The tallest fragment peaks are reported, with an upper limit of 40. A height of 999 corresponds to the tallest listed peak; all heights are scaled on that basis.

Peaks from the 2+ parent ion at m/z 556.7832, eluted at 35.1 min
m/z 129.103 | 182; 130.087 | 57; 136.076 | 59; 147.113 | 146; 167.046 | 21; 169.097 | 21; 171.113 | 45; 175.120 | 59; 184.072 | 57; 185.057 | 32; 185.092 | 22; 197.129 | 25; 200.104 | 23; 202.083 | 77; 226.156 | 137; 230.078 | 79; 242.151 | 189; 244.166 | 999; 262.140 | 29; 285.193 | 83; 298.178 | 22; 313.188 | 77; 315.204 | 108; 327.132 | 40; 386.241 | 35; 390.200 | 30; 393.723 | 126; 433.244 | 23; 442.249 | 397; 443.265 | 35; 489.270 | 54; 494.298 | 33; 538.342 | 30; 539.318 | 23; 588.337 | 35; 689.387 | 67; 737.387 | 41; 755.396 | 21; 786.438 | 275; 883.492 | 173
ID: NDPPTVVQDK (99%)
Chemical formula: C47H77N13O18
Calculated mass: 1111.5510 Da
Mass error: +0.8 ppm
Explained intensity: 46%
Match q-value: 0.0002
Observed mass: 1111.552 Da
Order taken from the database: N1-D2
Peak assignments:
147.113,y1
262.140,y2
390.200,y3
489.270,y4
588.337,y5
689.387,y6
786.438,y7
393.723,y7++
883.492,y8
442.249,y8++
230.078,b2
327.132,b3
129.103,y1-H2O
130.087,y1-NH3
433.244,y8-H2O++
202.083,a2
298.178,internal PTV
494.298,internal PPTVV

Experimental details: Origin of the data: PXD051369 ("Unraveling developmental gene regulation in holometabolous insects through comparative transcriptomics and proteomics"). Origin (species): Bombyx mori. Sample conditions: material: whole animal; time: pupa, day 3 post-pupation; stage: pupa. Proteins were digested with trypsin. For these measurements the instrument was Orbitrap Exploris 480 and fragmentation was done by HCD.